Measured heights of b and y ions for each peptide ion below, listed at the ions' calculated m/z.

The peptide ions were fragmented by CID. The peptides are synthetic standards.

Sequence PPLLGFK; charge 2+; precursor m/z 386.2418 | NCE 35
147.11   8 y1
195.11   4 b2
289.19   1 y5^2
294.18   3 y2
308.20   75 b3
337.72   58 y6^2
351.20   12 y3
421.28   9 b4
464.29   10 y4
478.30   5 b5
577.37   19 y5
625.37   35 b6
674.42   100 y6

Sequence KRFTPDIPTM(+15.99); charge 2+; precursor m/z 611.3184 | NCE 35
267.10   6 y2
364.15   59 y3
477.24   20 y4
478.27   7 b8^2
528.80   11 b9^2
533.32   6 b4
689.32   7 y6
745.40   33 b6
858.48   100 b7
955.54   1 b8
1056.58   5 b9
1093.53   1 y9

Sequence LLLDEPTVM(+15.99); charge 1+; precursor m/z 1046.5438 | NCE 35
455.29   2 b4
463.22   79 y4
584.33   5 b5
592.26   7 y5
681.38   2 b6
707.29   4 y6
782.43   9 b7
820.38   13 y7
881.50   100 b8
933.46   1 y8

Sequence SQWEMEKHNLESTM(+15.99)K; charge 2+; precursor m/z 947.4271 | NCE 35
395.20   6 y3
402.18   6 b3
460.20   11 b7^2
482.23   33 y4
488.23   11 y8^2
531.22   6 b4
552.28   6 y9^2
585.75   6 b9^2
611.27   22 y5
616.80   11 y10^2
642.30   17 b10^2
662.26   11 b5
682.32   17 y11^2
724.35   17 y6
746.84   11 y12^2
750.33   11 b12^2
791.30   44 b6
800.86   89 b13^2
838.40   33 y7
839.88   33 y13^2
874.37   6 b14^2
903.91   100 y14^2
919.40   28 b7
975.46   56 y8
1103.55   33 y9
1170.50   17 b9
1232.59   22 y10
1283.58   28 b10
1363.63   17 y11
1412.63   56 b11
1492.68   6 y12
1600.71   11 b13

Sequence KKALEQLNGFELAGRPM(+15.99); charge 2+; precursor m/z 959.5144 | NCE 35
419.21   2 y3
441.32   1 b4
476.23   5 y4
547.27   5 y5
554.27   2 y10^2
565.32   1 b10^2
570.36   5 b5
610.81   2 y11^2
629.84   2 b11^2
660.35   6 y6
686.39   1 b12^2
698.42   4 b6
739.36   3 y13^2
750.41   4 b14^2
789.39   6 y7
795.90   3 y14^2
811.50   11 b7
828.47   13 b15^2
831.42   3 y15^2
876.99   23 b16^2
895.47   100 y16^2
925.55   9 b8
936.46   7 y8
982.57   2 b9
993.48   9 y9
1107.53   14 y10
1129.64   5 b10
1220.61   7 y11
1258.68   6 b11
1348.67   7 y12
1371.76   6 b12
1442.80   8 b13
1477.71   5 y13
1499.82   3 b14
1590.79   3 y14
1655.92   2 b15
1661.83   5 y15

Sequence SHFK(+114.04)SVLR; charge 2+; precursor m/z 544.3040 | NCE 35
175.12   5 y1
225.10   46 b2
288.20   6 y2
307.66   1 b4^2
372.17   23 b3
387.27   5 y3
432.26   6 y6^2
457.25   2 b7^2
474.30   23 y4
500.79   27 y7^2
614.30   12 b4
701.34   2 b5
716.44   37 y5
800.40   4 b6
863.51   100 y6
913.49   10 b7

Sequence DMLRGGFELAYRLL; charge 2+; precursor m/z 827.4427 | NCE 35
401.29   2 y3
516.26   3 b4
564.35   2 y4
635.39   4 y5
647.87   5 y11^2
704.41   4 y12^2
705.35   21 b12^2
748.47   14 y6
761.90   4 b13^2
769.93   100 y13^2
777.37   2 b7
877.51   2 y7
906.41   8 b8
1019.50   3 b9
1024.58   1 y8
1081.60   2 y9
1090.54   7 b10
1138.63   13 y10
1253.60   2 b11

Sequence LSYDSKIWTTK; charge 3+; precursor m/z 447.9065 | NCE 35
201.12   8 b2
432.25   28 y7^2
479.21   8 b4
489.77   5 y8^2
535.29   2 y4
571.30   100 y9^2
614.81   43 y10^2
648.37   2 y5

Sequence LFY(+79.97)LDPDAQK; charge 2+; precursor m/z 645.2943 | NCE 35
261.16   9 b2
275.17   2 y2
346.21   8 y3
461.24   2 y4
504.19   53 b3
515.22   2 y8^2
558.29   100 y5
588.75   25 y9^2
617.27   38 b4
673.32   32 y6
732.30   78 b5
786.40   31 y7
944.38   7 b7
1015.42   4 b8
1029.43   60 y8
1143.48   9 b9
1176.50   2 y9

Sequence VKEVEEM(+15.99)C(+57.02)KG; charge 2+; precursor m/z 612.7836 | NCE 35
204.13   8 y2
228.17   25 b2
357.21   40 b3
364.16   2 y3
385.15   21 y6^2
456.28   17 b4
511.20   21 y4
563.25   60 y9^2
575.27   27 b9^2
585.32   33 b5
640.24   40 y5
714.37   17 b6
769.29   56 y6
861.40   10 b7
868.35   33 y7
997.40   100 y8
1021.43   12 b8

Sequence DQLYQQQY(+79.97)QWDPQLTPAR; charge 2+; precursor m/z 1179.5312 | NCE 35
343.21   8 y3
357.18   1 b3
444.26   16 y4
520.24   2 b4
557.34   5 y5
648.30   3 b5
685.40   2 y6
727.83   1 y11^2
776.36   5 b6
782.45   100 y7
855.89   2 y13^2
897.48   43 y8
904.42   7 b7
919.91   5 y14^2
1001.45   13 y15^2
1057.99   10 y16^2
1083.56   22 y9
1122.02   23 y17^2
1147.45   19 b8
1211.62   15 y10
1275.50   15 b9
1454.65   13 y11
1461.58   27 b10
1576.61   62 b11
1582.70   6 y12
1673.66   1 b12
1710.76   3 y13
1801.72   2 b13
1914.81   13 b14

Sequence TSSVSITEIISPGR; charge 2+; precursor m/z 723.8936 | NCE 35
329.19   37 y3
375.19   1 b4
386.22   2 y7^2
416.23   100 y4
462.22   1 b5
493.29   2 y9^2
529.31   23 y5
575.30   4 b6
629.85   2 y12^2
642.39   16 y6
673.37   1 y13^2
676.35   4 b7
771.44   12 y7
805.39   3 b8
872.48   35 y8
918.48   9 b9
985.57   9 y9
1031.56   31 b10
1072.60   20 y10
1118.59   21 b11
1171.67   2 y11
1258.70   1 y12

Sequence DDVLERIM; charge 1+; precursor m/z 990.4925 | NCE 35
330.13   2 b3
419.24   7 y3
443.21   2 b4
572.26   2 b5
661.37   2 y5
728.36   20 b6
760.44   100 y6
841.44   9 b7
875.47   58 y7